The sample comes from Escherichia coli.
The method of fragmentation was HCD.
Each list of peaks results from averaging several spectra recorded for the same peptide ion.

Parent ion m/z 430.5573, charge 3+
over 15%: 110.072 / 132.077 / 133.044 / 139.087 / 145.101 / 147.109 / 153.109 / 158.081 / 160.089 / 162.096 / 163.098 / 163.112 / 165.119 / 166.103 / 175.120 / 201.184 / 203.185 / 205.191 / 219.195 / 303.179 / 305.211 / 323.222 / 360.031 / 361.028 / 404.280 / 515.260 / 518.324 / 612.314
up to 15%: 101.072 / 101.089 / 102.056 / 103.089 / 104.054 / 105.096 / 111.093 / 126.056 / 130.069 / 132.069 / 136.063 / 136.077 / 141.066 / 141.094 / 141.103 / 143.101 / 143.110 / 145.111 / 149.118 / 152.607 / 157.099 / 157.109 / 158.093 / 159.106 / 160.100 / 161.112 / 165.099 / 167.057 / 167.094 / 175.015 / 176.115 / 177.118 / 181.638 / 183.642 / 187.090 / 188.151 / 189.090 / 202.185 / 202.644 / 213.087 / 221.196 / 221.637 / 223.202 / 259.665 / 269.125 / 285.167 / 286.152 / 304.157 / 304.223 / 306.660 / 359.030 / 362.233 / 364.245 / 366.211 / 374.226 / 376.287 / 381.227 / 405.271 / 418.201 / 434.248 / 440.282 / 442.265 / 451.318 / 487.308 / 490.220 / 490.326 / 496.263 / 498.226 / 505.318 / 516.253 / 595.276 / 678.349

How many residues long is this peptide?
Number of residues: 8.

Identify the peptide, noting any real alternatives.
[iTRAQ8plex]-VNC[Carbamidomethyl]PPDQR 0.99

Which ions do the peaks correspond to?
101.072 is imm(Q); 133.044 is imm(C(cam)); 157.109 is y1-H2O; 158.093 is y1-NH3; 175.120 is y1; 285.167 is y2-H2O; 286.152 is y2-NH3; 303.179 is y2; 305.211 is whole tag; 306.660 is y5++; 376.287 is a1; 404.280 is b1; 418.201 is y3; 490.326 is a2; 498.226 is y4-NH3; 515.260 is y4; 518.324 is b2; 612.314 is y5; 678.349 is b3